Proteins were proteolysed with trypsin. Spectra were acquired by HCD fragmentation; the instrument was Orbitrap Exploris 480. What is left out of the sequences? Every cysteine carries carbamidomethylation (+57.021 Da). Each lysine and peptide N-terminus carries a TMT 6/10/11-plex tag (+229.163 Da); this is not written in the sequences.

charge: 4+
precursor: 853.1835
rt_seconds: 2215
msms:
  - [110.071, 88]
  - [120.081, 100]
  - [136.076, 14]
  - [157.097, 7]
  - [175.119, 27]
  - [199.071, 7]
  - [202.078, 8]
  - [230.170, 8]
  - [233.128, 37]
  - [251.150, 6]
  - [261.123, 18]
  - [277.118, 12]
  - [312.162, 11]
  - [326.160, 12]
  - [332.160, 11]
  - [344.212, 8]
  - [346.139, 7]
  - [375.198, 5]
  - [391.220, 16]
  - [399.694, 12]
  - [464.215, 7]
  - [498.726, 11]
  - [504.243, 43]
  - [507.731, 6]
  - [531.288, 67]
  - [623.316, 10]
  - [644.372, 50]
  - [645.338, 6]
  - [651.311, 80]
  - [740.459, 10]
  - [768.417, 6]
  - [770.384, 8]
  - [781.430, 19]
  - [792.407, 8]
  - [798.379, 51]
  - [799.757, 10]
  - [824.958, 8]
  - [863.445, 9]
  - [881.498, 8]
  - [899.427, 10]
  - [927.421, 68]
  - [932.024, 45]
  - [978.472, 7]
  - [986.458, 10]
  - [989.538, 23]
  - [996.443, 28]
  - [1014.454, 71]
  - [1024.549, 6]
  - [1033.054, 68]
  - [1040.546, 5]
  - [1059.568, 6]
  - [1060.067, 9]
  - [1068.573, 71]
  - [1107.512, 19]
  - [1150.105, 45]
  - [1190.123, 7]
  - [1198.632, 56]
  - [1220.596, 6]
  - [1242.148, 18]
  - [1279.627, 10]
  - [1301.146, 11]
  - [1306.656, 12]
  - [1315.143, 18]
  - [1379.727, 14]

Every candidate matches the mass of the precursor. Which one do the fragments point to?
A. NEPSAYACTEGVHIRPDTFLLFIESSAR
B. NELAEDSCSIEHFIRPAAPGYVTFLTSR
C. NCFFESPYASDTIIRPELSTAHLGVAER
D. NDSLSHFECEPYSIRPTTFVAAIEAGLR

C.

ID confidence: 0.99
Annotated peaks: 110.071 (H immonium); 120.081 (F immonium); 136.076 (Y immonium); 157.097 (int. GV); 175.119 (y1); 230.170 (tag ion); 233.128 (int. PY-CO); 251.150 (int. HL); 261.123 (int. PY); 277.118 (int. FE); 332.160 (int. PYA); 344.212 (b1); 375.198 (y3); 391.220 (y7(2+)); 504.243 (b2); 531.288 (y5); 623.316 (a3); 644.372 (y6); 651.311 (b3); 768.417 (y14(2+)); 770.384 (a4); 781.430 (y7); 798.379 (b4); 824.958 (y15(2+)); 881.498 (y16(2+)); 899.427 (a5); 927.421 (b5); 932.024 (y17(2+)); 986.458 (a6); 989.538 (y18(2+)); 996.443 (b6-H2O); 1014.454 (b6); 1024.549 (y19-NH3(2+)); 1033.054 (y19(2+)); 1040.546 (y10); 1059.568 (y20-H2O(2+)); 1060.067 (y20-NH3(2+)); 1068.573 (y20(2+)); 1150.105 (y21(2+)); 1190.123 (y22-NH3(2+)); 1198.632 (y22(2+)); 1220.596 (b19-NH3(2+)); 1242.148 (y23(2+)); 1279.627 (b20(2+)); 1306.656 (y24(2+)); 1315.143 (b21(2+)); 1379.727 (y13)